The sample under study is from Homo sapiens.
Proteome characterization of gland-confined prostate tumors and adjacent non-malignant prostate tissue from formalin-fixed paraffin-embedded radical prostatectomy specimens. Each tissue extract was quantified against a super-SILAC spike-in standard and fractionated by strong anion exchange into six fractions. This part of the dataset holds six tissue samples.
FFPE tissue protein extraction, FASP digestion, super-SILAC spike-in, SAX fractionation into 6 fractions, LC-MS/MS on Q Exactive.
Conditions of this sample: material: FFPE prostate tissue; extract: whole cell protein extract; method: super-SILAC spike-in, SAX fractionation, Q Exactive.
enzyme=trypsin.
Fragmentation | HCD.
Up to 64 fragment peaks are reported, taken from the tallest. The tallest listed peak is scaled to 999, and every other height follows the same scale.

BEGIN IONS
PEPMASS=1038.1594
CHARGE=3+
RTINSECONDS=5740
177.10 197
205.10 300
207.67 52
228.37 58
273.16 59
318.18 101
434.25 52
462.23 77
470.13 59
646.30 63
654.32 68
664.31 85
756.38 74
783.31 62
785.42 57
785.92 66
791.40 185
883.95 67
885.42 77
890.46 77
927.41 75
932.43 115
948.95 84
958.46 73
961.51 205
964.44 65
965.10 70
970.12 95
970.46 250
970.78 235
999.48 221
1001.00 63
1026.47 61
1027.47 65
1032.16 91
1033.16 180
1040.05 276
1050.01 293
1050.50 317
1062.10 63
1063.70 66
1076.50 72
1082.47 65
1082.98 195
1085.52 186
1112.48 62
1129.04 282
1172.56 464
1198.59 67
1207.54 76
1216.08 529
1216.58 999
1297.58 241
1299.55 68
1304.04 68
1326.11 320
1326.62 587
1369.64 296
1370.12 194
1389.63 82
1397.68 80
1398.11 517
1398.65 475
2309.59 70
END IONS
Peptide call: GFLGSGYSSSATTQQEN[+0.9840]SYGKAVSSQTNVR
How sure: 90%
Next best: GFLGSGYSSSATTQ[+0.9840]QENSYGKAVSSQTNVR (5%); GFLGSGYSSSATTQQ[+0.9840]ENSYGKAVSSQTNVR (5%)
Localization is not certain.
Modifications: deamidation on N17
Molecular formula: C130H202N38O51
Monoisotopic mass: 3111.4381 Da
Matched intensity: 59%
Backbone bonds with an ion: 16 of 29
Organism: Homo sapiens
Precursor neutral mass: 3111.456 Da
Order taken from the database: G1-F2, Q14-E16, N17-K21, S24-R30
Labelled peaks, assuming the first: 177.10 a(2) | 205.10 b(2) | 318.18 b(3) | 462.23 b(5) | 664.31 b(7)-H2O | 756.38 y(14) 2+ | 791.40 y(7) | 890.46 y(8) | 932.43 y(27) 3+ | 948.95 y(17) 2+ | 961.51 y(9) | 970.12 y(28) 3+ | 999.48 y(18) 2+ | 1032.16 prec-H2O 3+ | 1050.01 y(19) 2+ | 1076.50 b(21) 2+ | 1085.52 y(20) 2+ | 1129.04 y(21) 2+ | 1172.56 y(22) 2+ | 1207.54 y(23)-NH3 2+ | 1216.08 y(23) 2+ | 1216.58 y(23) 2+ 13C | 1297.58 y(24) 2+ | 1326.11 y(25) 2+ | 1326.62 y(25) 2+ 13C | 1369.64 y(26) 2+ | 1389.63 y(27)-NH3 2+